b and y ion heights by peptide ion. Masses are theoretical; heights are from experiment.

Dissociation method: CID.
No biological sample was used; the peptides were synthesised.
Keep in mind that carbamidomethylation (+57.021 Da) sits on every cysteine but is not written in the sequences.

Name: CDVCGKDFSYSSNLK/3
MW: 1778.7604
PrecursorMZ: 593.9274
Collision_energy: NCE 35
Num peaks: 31
260.197 2 y2
274.656 1 y5^2
276.065 26 b2
356.187 13 y6^2
360.644 3 b6^2
374.240 6 y3
375.133 34 b3
399.703 4 y7^2
418.157 8 b7^2
461.272 24 y4
473.237 5 y8^2
491.691 25 b8^2
530.751 4 y9^2
535.164 39 b4
548.304 83 y5
616.739 6 b10^2
623.309 49 y11^2
660.255 7 b11^2
703.771 99 b12^2
711.367 64 y6
720.280 5 b6
752.859 100 y13^2
760.793 2 b13^2
798.399 53 y7
810.372 21 y14^2
817.335 9 b14^2
835.307 10 b7
945.468 6 y8
982.376 9 b8
1060.495 4 y9
1069.408 10 b9

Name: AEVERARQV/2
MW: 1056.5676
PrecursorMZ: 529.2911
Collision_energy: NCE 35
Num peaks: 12
201.087 14 b2
300.155 3 b3
315.196 43 y5^2
379.717 20 y6^2
402.246 6 y3
406.722 37 b7^2
429.198 100 b4
470.752 31 b8^2
473.283 14 y4
493.773 3 y8^2
585.299 6 b5
812.437 6 b7

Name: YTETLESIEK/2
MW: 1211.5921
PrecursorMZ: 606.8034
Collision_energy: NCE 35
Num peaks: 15
265.118 23 b2
276.155 4 y2
389.239 4 y3
394.161 4 b3
474.748 2 y8^2
476.271 25 y4
495.209 8 b4
525.272 2 y9^2
718.398 27 y6
737.335 6 b6
819.446 48 y7
937.451 2 b8
948.488 100 y8
1049.536 13 y9
1066.494 3 b9

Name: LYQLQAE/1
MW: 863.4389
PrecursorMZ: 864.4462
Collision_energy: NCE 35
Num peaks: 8
277.155 3 b2
347.156 5 y3
405.213 29 b3
460.240 9 y4
518.297 27 b4
588.299 14 y5
646.356 65 b5
717.393 100 b6

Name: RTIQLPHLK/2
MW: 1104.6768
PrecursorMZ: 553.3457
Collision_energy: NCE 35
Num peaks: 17
260.197 7 y2
355.221 2 b6^2
371.240 1 b3
397.256 3 y3
423.751 100 b7^2
424.771 2 y7^2
475.295 2 y8^2
480.293 27 b8^2
494.309 16 y4
499.299 6 b4
607.393 2 y5
612.383 35 b5
709.436 4 b6
846.494 29 b7
848.535 1 y7
949.583 3 y8
959.578 8 b8

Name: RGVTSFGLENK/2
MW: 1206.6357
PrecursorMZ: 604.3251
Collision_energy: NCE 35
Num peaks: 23
261.156 23 y2
313.198 3 b3
353.188 1 b7^2
390.198 4 y3
409.730 2 b8^2
414.246 5 b4
448.230 1 y8^2
474.251 2 b9^2
497.764 1 y9^2
501.278 8 b5
503.282 5 y4
526.275 3 y10^2
531.272 3 b10^2
560.304 10 y5
648.346 15 b6
705.368 25 b7
707.372 5 y6
794.404 4 y7
818.452 50 b8
895.452 3 y8
947.495 100 b9
1051.542 5 y10
1061.537 27 b10